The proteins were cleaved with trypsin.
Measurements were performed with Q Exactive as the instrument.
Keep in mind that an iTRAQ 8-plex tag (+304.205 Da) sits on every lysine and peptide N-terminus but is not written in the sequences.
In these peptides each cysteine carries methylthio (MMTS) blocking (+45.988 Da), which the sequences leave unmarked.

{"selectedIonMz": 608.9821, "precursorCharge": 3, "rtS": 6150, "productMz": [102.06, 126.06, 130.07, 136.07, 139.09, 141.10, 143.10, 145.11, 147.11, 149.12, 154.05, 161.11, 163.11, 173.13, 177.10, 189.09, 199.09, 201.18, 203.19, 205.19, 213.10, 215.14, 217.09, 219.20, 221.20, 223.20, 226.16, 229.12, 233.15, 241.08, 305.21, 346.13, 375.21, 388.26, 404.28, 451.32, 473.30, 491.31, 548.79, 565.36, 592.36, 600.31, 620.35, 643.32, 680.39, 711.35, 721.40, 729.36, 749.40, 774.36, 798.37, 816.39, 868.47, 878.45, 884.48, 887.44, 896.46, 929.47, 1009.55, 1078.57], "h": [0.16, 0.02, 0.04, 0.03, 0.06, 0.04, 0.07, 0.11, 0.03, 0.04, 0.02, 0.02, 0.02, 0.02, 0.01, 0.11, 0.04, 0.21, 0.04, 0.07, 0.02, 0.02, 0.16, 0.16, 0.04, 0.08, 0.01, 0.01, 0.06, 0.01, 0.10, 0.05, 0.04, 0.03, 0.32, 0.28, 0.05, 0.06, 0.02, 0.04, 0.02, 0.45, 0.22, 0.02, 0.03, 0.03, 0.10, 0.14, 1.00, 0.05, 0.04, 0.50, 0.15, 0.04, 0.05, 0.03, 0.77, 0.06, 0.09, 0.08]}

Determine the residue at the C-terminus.
Lysine, i.e. K.

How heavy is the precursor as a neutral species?
With 1.00728 as the proton mass, (m/z − 1.00728) × 3 = 1823.924 Da.

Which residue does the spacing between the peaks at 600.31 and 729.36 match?
Taking the difference yields 129.05, in agreement with glutamate (E), residue mass 129.04.

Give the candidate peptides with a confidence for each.
VSEEFISECK
Probability correct: 99%

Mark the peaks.
y1: 451.32
y1(2+): 226.16
y2: 600.31
y3: 729.36
y4: 816.39
y5: 929.47
b1: 404.28
b2: 491.31
b3: 620.35
b4: 749.40
b5: 896.46
b6: 1009.55
y3-H2O: 711.35
y4-H2O: 798.37
b2-H2O: 473.30
b5-H2O: 878.45
b7-H2O: 1078.57
a3: 592.36
a4: 721.40
a5: 868.47
intact tag: 305.21